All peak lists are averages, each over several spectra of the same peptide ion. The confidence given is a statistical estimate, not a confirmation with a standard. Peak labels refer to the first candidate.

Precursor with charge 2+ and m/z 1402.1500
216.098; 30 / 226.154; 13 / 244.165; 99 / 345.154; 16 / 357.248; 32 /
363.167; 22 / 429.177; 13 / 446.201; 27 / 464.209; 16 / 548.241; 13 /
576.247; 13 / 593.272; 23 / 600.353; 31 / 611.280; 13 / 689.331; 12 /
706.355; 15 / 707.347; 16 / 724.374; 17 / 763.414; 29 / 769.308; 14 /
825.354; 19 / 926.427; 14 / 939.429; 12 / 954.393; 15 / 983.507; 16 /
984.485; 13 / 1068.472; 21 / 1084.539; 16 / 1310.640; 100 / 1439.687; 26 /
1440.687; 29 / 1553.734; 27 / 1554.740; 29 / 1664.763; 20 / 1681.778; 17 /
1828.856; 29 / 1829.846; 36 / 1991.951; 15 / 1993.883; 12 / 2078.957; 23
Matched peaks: 244.165 (y2 +PK), 357.248 (y3 +L), 600.353 (y5 +GW), 763.414 (y6 +Y), 983.507 (y8 +GY), 1084.539 (y9 +T), 1310.640 (y11 +PE), 1439.687 (y12 +E), 1554.740 (y13 +N[+0.9840]), 1829.846 (y15 +FQ), 216.098 (b2 +TN), 363.167 (b3 +F), 464.209 (b4 +T), 611.280 (b5 +F), 724.374 (b6 +L), 226.154 (y2-H2O), 1664.763 (y14-H2O), 345.154 (b3-H2O), 446.201 (b4-H2O), 593.272 (b5-H2O), 706.355 (b6-H2O), 707.347 (b6-NH3), 548.241 (int. PETGY), 1440.687 (y12 isotope)
Best candidate: TNFTFLSYFQN[+0.9840]EPETGYYGWLPK
How sure: secure, 99%
Calculated mass: 2802.2853 Da
Share of listed intensity explained: 72%
Cleavages seen: 15 of 22
Taxon: Escherichia coli
Order not fixed by the main ion series: T1-N2, S7-Y8, F9-Q10, P13-E14, G16-Y17, G19-W20, P22-K23

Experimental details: The sample was sourced from Escherichia coli. How were the ions fragmented? By HCD.